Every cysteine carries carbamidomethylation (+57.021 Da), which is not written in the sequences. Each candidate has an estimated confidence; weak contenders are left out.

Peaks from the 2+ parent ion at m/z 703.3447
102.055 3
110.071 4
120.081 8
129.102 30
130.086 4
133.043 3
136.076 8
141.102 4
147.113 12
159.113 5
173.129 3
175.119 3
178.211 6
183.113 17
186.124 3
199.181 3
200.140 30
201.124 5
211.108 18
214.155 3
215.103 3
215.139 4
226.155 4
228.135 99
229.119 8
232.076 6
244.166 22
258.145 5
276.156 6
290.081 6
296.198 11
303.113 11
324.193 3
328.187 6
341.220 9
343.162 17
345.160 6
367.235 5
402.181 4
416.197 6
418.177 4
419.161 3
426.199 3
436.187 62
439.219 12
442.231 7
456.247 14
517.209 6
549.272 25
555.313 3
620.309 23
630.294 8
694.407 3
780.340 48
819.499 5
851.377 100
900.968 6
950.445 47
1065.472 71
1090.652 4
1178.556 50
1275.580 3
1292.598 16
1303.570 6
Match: INLDVACAICEK (99%)
Modified residues: only the fixed ones | Molecular formula: C58H100N16O20S2 | Error: +0.5 ppm | Precursor neutral mass: 1404.675 Da | Order not shown by the fragments: none
Identified fragments:
102.055 3 E immonium
110.071 4 unassigned
120.081 8 unassigned
129.102 30 y1-H2O
130.086 4 y1-NH3
133.043 3 C(cam) immonium
136.076 8 unassigned
141.102 4 unassigned
147.113 12 y1
159.113 5 unassigned
173.129 3 unassigned
175.119 3 unassigned
178.211 6 unassigned
183.113 17 unassigned
186.124 3 unassigned
199.181 3 unassigned
200.140 30 a2
201.124 5 int LD-CO
211.108 18 b2-NH3
214.155 3 unassigned
215.103 3 int DV
215.139 4 unassigned
226.155 4 unassigned
228.135 99 b2
229.119 8 int LD
232.076 6 int AC
244.166 22 unassigned
258.145 5 y2-H2O
276.156 6 y2
290.081 6 int CE
296.198 11 unassigned
303.113 11 int ACA
324.193 3 b3-NH3
328.187 6 int LDV
341.220 9 b3
343.162 17 int NLD
345.160 6 int CAI
367.235 5 unassigned
402.181 4 int VACA
416.197 6 int ACAI
418.177 4 y3-H2O
419.161 3 y3-NH3
426.199 3 unassigned
436.187 62 y3
439.219 12 b4-NH3
442.231 7 int NLDV
456.247 14 b4
517.209 6 unassigned
549.272 25 y4
555.313 3 b5
620.309 23 y5
630.294 8 unassigned
694.407 3 unassigned
780.340 48 y6
819.499 5 unassigned
851.377 100 y7
900.968 6 unassigned
950.445 47 y8
1065.472 71 y9
1090.652 4 unassigned
1178.556 50 y10
1275.580 3 y11-NH3
1292.598 16 y11
1303.570 6 unassigned

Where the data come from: Organism of origin: Borreliella burgdorferi. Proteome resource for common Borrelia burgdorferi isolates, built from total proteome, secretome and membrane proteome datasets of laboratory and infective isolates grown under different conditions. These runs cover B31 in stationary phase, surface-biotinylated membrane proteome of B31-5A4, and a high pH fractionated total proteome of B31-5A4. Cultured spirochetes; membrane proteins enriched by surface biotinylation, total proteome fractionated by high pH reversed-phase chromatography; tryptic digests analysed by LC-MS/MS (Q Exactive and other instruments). The sample: run type: fraction series; strain: B31-5A4; extract: total proteome, high pH reversed-phase fractionation; fraction: fraction 1.